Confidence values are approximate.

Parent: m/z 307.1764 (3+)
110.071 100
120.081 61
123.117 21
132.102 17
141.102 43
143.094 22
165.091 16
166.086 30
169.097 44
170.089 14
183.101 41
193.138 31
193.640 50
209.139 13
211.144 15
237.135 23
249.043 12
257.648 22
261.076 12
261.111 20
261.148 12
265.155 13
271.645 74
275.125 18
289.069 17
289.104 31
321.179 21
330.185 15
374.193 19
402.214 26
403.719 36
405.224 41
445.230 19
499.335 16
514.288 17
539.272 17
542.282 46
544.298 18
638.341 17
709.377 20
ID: LPAVHHVF
Confidence: confident, 99%
Modified residues: none | Calculated mass: 918.5076 Da | Precursor error: -0.2 ppm | Backbone bonds with an ion: 7 of 7 | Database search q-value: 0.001 | Source protein: Huntingtin (HTT, P42858) | Protein positions: 2183-2190 | Species: Homo sapiens | Observed mass: 918.507 Da | Order not fixed by the main ion series: none
Ions assigned: 166.086 = y1, 265.155 = y2, 402.214 = y3, 539.272 = y4, 638.341 = y5, 709.377 = y6, 403.719 = y7^2, 211.144 = b2, 374.193 = internal VHH, 405.224 = internal PAVH, 445.230 = internal AVHH, 542.282 = internal PAVHH, 110.071 = immonium H, 120.081 = immonium F

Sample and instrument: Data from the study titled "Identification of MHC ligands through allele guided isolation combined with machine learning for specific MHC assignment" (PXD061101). The sample material stems from Homo sapiens. Sample conditions: strain: LP-1; material: cell line MHC class I immunopeptides; extract: 20% acetonitrile C18 elution. There was no protease digestion in this experiment. The spectra come from Q Exactive, and fragmentation was by HCD.